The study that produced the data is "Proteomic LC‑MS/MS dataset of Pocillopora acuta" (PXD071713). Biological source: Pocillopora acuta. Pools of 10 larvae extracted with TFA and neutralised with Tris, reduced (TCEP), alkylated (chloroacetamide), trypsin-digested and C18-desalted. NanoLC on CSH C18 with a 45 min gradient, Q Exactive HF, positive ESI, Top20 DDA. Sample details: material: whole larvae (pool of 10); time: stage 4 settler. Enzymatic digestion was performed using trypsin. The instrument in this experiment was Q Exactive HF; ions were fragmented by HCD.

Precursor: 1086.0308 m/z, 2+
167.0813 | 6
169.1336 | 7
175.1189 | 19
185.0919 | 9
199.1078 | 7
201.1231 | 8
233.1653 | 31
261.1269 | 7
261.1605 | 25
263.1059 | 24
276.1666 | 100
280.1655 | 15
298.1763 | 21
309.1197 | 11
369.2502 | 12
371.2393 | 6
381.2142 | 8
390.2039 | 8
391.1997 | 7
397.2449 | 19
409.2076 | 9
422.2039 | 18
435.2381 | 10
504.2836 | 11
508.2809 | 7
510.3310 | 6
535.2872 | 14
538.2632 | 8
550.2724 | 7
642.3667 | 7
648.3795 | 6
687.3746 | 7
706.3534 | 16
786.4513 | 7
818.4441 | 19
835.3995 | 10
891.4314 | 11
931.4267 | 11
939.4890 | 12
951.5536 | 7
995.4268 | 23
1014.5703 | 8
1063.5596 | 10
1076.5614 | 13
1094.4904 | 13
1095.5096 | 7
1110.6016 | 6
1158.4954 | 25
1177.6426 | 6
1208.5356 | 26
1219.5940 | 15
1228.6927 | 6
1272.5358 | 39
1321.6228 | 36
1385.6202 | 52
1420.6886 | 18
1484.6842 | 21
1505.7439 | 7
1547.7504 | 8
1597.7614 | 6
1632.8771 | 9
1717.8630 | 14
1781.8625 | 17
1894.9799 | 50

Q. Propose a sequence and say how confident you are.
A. FLEPSLVLNYC[Carbamidomethyl]EGVDM[Oxidation]LR [0.99]

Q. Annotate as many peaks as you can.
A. 175.1189 is y1; 233.1653 is a2; 261.1605 is b2; 280.1655 is internal PSL-H2O; 298.1763 is internal PSL; 371.2393 is y3-CH4SO; 390.2039 is b3; 391.1997 is internal LNY; 397.2449 is internal PSLV; 435.2381 is y3; 510.3310 is internal PSLVL; 550.2724 is y4; 687.3746 is b6; 706.3534 is y6; 786.4513 is b7; 835.3995 is y7; 891.4314 is y15++; 931.4267 is y8-CH4SO; 995.4268 is y8; 1094.4904 is y9-CH4SO; 1158.4954 is y9; 1208.5356 is y10-CH4SO; 1272.5358 is y10; 1321.6228 is y11-CH4SO; 1385.6202 is y11; 1420.6886 is y12-CH4SO; 1484.6842 is y12; 1597.7614 is y13; 1717.8630 is y15-CH4SO; 1781.8625 is y15